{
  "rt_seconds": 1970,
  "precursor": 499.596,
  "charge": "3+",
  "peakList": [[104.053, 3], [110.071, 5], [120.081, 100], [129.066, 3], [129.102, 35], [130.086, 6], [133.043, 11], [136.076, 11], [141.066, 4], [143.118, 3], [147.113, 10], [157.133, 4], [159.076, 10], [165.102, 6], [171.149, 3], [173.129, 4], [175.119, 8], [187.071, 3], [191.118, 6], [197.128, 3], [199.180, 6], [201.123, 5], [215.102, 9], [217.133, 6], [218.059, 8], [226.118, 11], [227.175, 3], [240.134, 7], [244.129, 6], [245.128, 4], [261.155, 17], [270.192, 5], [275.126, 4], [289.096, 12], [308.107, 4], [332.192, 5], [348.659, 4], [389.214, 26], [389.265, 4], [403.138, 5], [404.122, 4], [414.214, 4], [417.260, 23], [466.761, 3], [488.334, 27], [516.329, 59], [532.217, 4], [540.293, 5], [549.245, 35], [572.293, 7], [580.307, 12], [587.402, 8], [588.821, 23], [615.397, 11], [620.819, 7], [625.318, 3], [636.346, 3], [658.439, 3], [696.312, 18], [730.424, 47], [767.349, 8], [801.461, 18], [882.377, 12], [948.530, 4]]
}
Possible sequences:
#1 RLFVVDAFC[+57.0215]GANK (confidence 99%)
Modifications: carbamidomethylation on C9
Molecular formula: C67H105N19O18S
Monoisotopic mass: 1495.7606 Da
Explained intensity: 76%
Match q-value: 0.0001
Protein: Phosphoenolpyruvate carboxykinase (ATP) (pckA, C7GDF5)
Species: Roseburia intestinalis
Stretches of unproven order: R1-L2
Annotation: 120.081 = imm. F, 516.329 = b4, 730.424 = b6, 549.245 = y5, 129.102 = y1-H2O, 488.334 = a4, 389.214 = y4, 417.260 = b3, 801.461 = b7, 696.312 = y6, 261.155 = y2, 289.096 = int. C[+57.0215]GA, 882.377 = y8, 615.397 = b5, 133.043 = imm. C(cam), 147.113 = y1, 159.076 = int. DA-CO, 215.102 = int. VD, 218.059 = int. C[+57.0215]G, 767.349 = y7, 587.402 = a5, 244.129 = y2-NH3, 130.086 = y1-NH3, 332.192 = y3, 270.192 = b2, 403.138 = int. C[+57.0215]GAN, 275.126 = y5++, 532.217 = y5-NH3, 389.265 = a3, 348.659 = y6++, 308.107 = int. FC[+57.0215], 948.530 = b8, 187.071 = int. DA, 129.066 = int. GA

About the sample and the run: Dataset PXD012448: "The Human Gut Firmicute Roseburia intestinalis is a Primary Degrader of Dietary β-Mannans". The sample was taken from Roseburia intestinalis L1-82. Recorded for this sample: strain: L1-82; genome: PRJNA30005; medium: YCFA with 0.5% glucose; time: mid-exponential phase. Proteolysis was carried out with trypsin. Data were collected with HCD fragmentation on Q Exactive.